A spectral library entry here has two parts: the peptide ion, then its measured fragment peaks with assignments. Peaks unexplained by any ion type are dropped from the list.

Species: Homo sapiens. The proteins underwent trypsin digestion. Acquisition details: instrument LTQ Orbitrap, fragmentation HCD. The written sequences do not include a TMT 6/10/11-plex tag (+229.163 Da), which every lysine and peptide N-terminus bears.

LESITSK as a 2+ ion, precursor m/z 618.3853
230.171 100 cleaved tag; 315.260 16 a1+
343.255 15 b1+; 376.276 28 y1+
444.303 6 a2+; 445.301 2 y2-H2O+
463.308 17 y2+; 472.298 18 b2+
531.340 4 a3+; 541.321 3 b3-H2O+
559.330 20 b3+; 564.356 19 y3+
609.375 2 p-H2O++; 644.420 6 a4+
654.403 3 b4-H2O+; 672.413 11 b4+
677.444 6 y4+; 764.473 13 y5+
773.461 8 b5+; 842.480 2 b6-H2O+
860.495 4 b6+; 893.515 10 y6+
Est. probability: 99%

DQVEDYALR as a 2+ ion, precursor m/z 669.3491
112.087 12 immonium R-NH3; 136.076 74 immonium Y
157.109 7 y1-H2O+; 158.092 23 y1-NH3+
175.119 94 y1+; 227.067 7 ED-H2O internal
230.170 92 cleaved tag; 245.077 14 ED internal
271.177 19 y2-NH3+; 345.197 39 b1+
445.261 10 a2+; 473.256 35 b2+
522.304 74 y4+; 544.330 11 a3+
572.324 24 b3+; 701.367 19 b4+
816.393 100 b5+; 865.441 7 y7+
951.460 10 a6+; 976.481 9 y8-NH3+
979.456 24 b6+; 993.500 24 y8+
1050.489 21 b7+
Est. probability: 99%

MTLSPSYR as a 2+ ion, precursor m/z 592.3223
112.087 7 immonium R-NH3; 136.076 44 immonium Y
157.097 8 SP-CO internal; 158.092 19 y1-NH3+
167.082 4 SP-H2O internal; 175.119 59 y1+
185.092 10 SP internal; 223.108 5 SY-CO internal
230.170 100 cleaved tag; 251.103 4 SY internal
321.156 14 y2-NH3+; 333.216 13 a1+
338.182 6 y2+; 361.210 15 b1+
408.188 5 y3-NH3+; 434.264 4 a2+
462.261 19 b2+; 505.241 25 y4-NH3+
522.267 11 y4+; 547.350 6 a3+
575.342 27 b3+; 609.298 8 y5+
634.380 7 a4+; 644.364 11 b4-H2O+
662.375 46 b4+; 722.385 7 y6+
818.464 6 a6+; 823.430 17 y7+
828.450 6 b6-H2O+; 846.461 13 b6+
Est. probability: 99%

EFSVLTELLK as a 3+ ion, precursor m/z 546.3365
120.081 6 immonium F; 197.129 16 LT-H2O internal
203.103 11 TE-CO internal; 213.087 6 TE-H2O internal
215.139 8 LT internal; 230.170 46 cleaved tag
231.098 7 TE internal; 359.213 16 b1+
376.276 100 y1+; 489.360 72 y2+
506.282 16 b2+; 565.316 10 a3+
575.304 25 b3-H2O+; 593.314 79 b3+
602.445 23 y3+; 664.389 29 a4+
674.370 16 b4-H2O+; 692.382 87 b4+
731.485 13 y4+; 805.464 28 b5+
832.532 8 y5+; 888.502 24 b6-H2O+
1035.558 11 b7+
Est. probability: 99%

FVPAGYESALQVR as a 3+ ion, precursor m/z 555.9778
120.081 49 immonium F; 136.076 100 immonium Y
158.093 7 y1-NH3+; 175.119 15 y1+
230.171 62 cleaved tag; 257.160 5 y2-NH3+
274.188 5 y2+; 349.244 7 a1+
377.239 28 b1+; 402.247 8 y3+
448.313 12 a2+; 476.308 60 b2+
515.331 14 y4+; 586.372 14 y5+
616.405 5 a4+; 644.398 16 b4+
673.399 37 y6+; 701.419 35 b5+
784.429 5 y7-H2O+; 802.442 16 y7+
Est. probability: 99%